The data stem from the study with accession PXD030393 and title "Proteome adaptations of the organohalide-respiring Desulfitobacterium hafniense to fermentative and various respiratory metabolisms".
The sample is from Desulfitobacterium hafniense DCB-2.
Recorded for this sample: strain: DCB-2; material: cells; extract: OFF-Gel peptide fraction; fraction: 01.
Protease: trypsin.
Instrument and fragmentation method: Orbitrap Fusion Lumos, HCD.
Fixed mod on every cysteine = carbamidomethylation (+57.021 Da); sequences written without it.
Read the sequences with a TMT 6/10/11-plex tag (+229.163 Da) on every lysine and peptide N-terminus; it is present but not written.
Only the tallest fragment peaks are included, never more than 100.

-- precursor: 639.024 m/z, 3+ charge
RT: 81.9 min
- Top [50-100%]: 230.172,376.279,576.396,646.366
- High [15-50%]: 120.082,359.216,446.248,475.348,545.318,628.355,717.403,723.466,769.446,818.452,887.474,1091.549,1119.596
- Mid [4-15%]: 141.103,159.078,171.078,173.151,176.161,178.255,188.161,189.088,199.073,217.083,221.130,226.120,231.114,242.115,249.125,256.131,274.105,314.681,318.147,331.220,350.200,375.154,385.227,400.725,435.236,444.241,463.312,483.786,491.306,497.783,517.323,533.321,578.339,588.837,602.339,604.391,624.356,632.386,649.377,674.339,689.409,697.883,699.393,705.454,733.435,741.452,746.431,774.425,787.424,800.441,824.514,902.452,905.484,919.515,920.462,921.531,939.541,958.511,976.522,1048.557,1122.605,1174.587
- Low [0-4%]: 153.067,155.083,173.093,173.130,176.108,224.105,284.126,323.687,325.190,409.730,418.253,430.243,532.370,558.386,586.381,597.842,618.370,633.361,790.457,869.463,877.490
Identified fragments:
Imm-F 120.08
int TA-H2O 155.08
int SA 159.08
int TS-H2O 171.08
int TA 173.09
int TS 189.09
int DT-H2O 199.07
int DT 217.08
int TF-CO 221.13
cleaved tag 230.17
int TF-H2O 231.11
int TF 249.13
int SAD 274.11
a1+ 331.22
b1+ 359.22
int TSAD 375.15
y1+ 376.28
a2+ 418.25
b2+ 446.25
y2+ 475.35
a3+ 517.32
b3+ 545.32
y3-H2O+ 558.39
y3+ 576.40
a4+ 618.37
b4-H2O+ 628.36
b4+ 646.37
a5+ 689.41
b5-H2O+ 699.39
y4-H2O+ 705.45
b5+ 717.40
y4+ 723.47
a6+ 790.46
b6-H2O+ 800.44
b6+ 818.45
y5+ 824.51
a7+ 877.49
b7-H2O+ 887.47
b7+ 905.48
y6-H2O+ 921.53
y6+ 939.54
b8-H2O+ 958.51
b8+ 976.52
b9+ 1091.55
b10-H2O+ 1174.59
First choice: ESVTATSADTFTVK (confidence 0.99)
Mods: only the fixed ones | Chemical formula: C78[13C]8H141N17[15N]2O29 | Theoretical neutral mass: 1914.0352 Da | Intensity explained: 68% | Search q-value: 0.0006 | Protein: Putative cell wall binding repeat 2-containing protein (Dhaf_4483, B8FWI6) | Protein positions: 313-326 | Precursor neutral mass: 1914.050 Da | Peptide ends: one end was not made by the enzyme | Order taken from the database: none